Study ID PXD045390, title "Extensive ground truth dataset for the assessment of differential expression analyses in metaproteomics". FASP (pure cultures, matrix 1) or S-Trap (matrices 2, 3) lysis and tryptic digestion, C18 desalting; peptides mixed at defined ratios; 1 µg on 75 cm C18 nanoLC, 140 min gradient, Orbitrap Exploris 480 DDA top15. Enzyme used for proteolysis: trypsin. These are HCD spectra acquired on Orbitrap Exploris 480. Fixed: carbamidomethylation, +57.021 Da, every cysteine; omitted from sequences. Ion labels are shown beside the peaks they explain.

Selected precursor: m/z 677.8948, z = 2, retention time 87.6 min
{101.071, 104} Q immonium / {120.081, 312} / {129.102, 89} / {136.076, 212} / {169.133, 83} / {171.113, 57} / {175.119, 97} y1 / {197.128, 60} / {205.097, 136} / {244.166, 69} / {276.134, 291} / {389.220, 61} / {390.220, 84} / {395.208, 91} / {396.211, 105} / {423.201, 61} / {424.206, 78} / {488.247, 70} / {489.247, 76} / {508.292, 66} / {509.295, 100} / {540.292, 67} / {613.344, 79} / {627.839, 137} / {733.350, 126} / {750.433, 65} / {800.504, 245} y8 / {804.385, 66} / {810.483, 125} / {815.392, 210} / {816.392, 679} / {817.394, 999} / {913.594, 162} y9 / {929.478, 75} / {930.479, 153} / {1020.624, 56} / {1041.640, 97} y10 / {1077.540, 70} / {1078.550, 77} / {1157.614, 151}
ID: ANQQLGTAILLGR - more likely than not, 80%